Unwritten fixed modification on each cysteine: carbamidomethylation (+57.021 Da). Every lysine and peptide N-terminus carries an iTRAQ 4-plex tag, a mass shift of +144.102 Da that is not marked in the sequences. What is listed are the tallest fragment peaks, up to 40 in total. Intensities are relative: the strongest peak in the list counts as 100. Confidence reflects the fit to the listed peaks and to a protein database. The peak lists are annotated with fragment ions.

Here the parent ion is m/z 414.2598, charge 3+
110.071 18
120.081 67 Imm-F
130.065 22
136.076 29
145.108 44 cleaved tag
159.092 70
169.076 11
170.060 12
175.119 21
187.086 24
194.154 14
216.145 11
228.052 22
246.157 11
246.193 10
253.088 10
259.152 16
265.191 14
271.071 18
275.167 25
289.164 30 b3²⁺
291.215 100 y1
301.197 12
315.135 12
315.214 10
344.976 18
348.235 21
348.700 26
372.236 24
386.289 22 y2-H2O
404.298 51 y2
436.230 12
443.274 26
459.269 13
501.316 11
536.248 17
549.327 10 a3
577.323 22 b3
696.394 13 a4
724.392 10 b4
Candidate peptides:
  RFEFLLK - 95%
Elemental formula: C55[13C]6H97N13[15N]2O12
Theoretical neutral mass: 1239.7583 Da
Bonds covered: 4 of 6
From protein: SWI/SNF-related matrix-associated actin-dependent regulator of chromatin subfamily A member 1 (Smarca1, Q6PGB8)
Protein positions: 98-104
Neutral mass: 1239.758 Da
Residues whose order the peaks leave open: R1-E3

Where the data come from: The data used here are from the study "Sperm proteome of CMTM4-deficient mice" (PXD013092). organism=Mus musculus. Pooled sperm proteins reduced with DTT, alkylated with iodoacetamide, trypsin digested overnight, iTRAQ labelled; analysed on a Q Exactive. Sample details: material: sperm; itraq mix: Cmtm4 knockout and wild type. Protease for the digest: trypsin. Instrument used: Q Exactive.